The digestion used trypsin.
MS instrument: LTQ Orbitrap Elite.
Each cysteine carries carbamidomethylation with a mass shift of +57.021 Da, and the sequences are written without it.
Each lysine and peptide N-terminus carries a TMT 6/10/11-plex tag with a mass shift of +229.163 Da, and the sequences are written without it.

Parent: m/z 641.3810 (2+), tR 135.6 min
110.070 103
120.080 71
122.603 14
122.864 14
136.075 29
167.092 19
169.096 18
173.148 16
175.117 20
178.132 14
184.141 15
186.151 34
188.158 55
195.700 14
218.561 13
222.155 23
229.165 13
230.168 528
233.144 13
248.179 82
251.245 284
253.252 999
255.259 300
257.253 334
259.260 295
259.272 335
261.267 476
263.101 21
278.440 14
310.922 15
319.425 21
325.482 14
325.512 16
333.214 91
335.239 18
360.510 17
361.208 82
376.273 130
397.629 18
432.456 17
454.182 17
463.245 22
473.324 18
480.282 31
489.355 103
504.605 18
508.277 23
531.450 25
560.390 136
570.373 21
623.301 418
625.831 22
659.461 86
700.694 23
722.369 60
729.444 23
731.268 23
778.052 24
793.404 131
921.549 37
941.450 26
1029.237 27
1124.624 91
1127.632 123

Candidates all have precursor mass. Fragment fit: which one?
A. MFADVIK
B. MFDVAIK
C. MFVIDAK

B fits best. Tally of matched b and y ions: 6 for A, 10 for B and 4 for C.

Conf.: 99%
Fragment annotation: 376.273 -> y(1)+ | 489.355 -> y(2)+ | 560.390 -> y(3)+ | 659.461 -> y(4)+ | 921.549 -> y(6)+ | 361.208 -> b(1)+ | 508.277 -> b(2)+ | 623.301 -> b(3)+ | 722.369 -> b(4)+ | 793.404 -> b(5)+ | 333.214 -> a(1)+ | 480.282 -> a(2)+ | 120.080 -> Imm-F | 230.168 -> cleaved tag